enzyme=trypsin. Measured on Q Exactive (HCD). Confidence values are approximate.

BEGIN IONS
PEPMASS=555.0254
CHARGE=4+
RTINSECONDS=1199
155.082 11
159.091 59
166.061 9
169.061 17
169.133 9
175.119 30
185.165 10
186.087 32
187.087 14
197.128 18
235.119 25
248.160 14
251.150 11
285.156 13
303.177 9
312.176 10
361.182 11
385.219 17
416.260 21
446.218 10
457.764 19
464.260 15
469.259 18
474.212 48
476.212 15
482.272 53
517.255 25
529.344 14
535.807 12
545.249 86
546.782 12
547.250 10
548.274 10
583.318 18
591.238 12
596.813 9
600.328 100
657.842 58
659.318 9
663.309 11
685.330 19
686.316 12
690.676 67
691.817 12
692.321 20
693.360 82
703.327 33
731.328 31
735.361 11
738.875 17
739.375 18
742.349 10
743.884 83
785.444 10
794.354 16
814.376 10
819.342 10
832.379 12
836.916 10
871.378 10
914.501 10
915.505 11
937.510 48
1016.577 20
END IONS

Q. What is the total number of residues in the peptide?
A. The peptide has 18 residues.

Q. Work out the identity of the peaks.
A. 159.091 [immonium W], 175.119 [y1], 303.177 [y2], 416.260 [y3], 446.218 [a4], 474.212 [b4], 517.255 [a5], 529.344 [y4], 535.807 [y8^2], 545.249 [b5], 600.328 [y9^2], 657.842 [y10^2], 693.360 [y11^2], 731.328 [b6], 743.884 [y12^2], 832.379 [b7], 836.916 [y13^2], 914.501 [y7], 915.505 [y7 iso1]

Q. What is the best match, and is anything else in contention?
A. RMGEAWTADEREQQLIQR 99%

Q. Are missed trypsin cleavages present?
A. Yes, 2: after R1 and R11.

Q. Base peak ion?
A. m/z 600.328 is identified as y9^2, representing the last 9 residues (EREQQLIQR), charge 2+.

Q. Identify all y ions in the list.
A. y1, y2, y3, y4, y7, y8, y9, y10, y11, y12 and y13.

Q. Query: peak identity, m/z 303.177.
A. The peak at m/z 303.177 is assigned to y2, which represents the last 2 residues (QR), charge 1+.